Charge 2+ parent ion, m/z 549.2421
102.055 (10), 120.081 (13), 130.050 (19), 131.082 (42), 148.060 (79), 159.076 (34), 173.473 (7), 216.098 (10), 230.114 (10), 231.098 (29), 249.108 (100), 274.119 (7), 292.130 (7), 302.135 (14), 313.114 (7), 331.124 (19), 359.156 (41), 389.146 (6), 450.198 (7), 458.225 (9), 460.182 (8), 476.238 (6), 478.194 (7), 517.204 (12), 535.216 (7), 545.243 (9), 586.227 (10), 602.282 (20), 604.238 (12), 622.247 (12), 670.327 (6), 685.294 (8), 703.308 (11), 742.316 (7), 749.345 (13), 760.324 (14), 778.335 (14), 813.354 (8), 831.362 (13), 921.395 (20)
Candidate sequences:
1. SAGDFGSVGATE 99%
Formula: C45H68N12O20 | Calculated mass: 1096.4673 Da | Precursor mass error: +2.2 ppm | Intensity explained: 91% | Backbone bonds with an ion: 9 of 11 | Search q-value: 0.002 | Observed mass: 1096.470 Da | Residues the ladder does not order: S1-A2, V8-G9
Annotation:
y_1	148.060
y_2	249.108
y_5	476.238
b_2	159.076
b_3	216.098
b_4	331.124
b_5	478.194
b_6	535.216
b_7	622.247
b_9	778.335
y_1-H2O	130.050
y_2-H2O	231.098
y_3-H2O	302.135
y_4-H2O	359.156
y_5-H2O	458.225
y_7-H2O	602.282
y_8-H2O	749.345
y_10-H2O	921.395
b_4-H2O	313.114
b_5-H2O	460.182
b_6-H2O	517.204
b_7-H2O	604.238
b_8-H2O	703.308
b_9-H2O	760.324
b_10-H2O	831.362
a_2	131.082
a_5	450.198
int GAT	230.114
int FGS-H2O	274.119
int FGS	292.130
imm E	102.055
imm F	120.081

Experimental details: Sample: Homo sapiens. Peptides presented by HLA-DQ8 were immunopurified from one EBV-transformed B lymphoblastoid cell line to identify linear, spliced and modified peptides. The design is a single sample split into HPLC fractions, with no comparison between conditions. Recorded for this sample: material: B lymphoblastoid cells (EBV-transformed), HLA-DQ8 immunopurified peptides; extract: anti-HLA-DQ immunoaffinity, acid elution. Note that the peptides were measured with no protease digestion. MS/MS acquired on Orbitrap Fusion.